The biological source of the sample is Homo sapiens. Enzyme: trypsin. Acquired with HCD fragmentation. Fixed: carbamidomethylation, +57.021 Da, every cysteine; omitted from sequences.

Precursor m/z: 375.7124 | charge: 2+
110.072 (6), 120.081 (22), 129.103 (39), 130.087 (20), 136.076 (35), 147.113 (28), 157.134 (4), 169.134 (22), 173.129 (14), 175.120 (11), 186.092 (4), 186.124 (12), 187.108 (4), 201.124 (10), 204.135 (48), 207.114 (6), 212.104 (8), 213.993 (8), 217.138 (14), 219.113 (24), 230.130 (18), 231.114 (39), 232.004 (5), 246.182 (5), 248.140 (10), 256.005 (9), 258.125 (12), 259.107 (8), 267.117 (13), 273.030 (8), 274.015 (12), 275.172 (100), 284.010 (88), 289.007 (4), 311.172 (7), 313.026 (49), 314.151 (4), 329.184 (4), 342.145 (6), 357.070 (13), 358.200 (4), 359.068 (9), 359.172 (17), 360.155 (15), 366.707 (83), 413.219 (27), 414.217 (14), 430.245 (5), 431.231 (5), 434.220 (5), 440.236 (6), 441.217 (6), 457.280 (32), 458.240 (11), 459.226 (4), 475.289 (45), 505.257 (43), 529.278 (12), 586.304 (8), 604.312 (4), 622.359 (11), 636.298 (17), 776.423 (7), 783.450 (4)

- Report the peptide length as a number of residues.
  It contains 7 residues.

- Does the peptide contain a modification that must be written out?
  No.

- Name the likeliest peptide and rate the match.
  QFTVAGK [high, 99%]

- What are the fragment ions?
  120.081  immonium F
129.103  y1-18
130.087  y1-17
147.113  y1
173.129  int. TV-28
186.124  y2-18
187.108  y2-17
201.124  int. TV
204.135  y2
248.140  a2
258.125  b2-18
259.107  b2-17
275.172  y3
329.184  int. TVAG
359.172  b3-18
360.155  b3-17
366.707  parent-18^2+
457.280  y5-18
458.240  b4-18
459.226  b4-17
475.289  y5
529.278  b5-18
586.304  b6-18
604.312  b6
622.359  y6

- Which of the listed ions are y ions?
  y1, y2, y3, y5 and y6.

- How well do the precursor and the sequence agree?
  m/z (calc) = 375.7109; error = +4.1 ppm.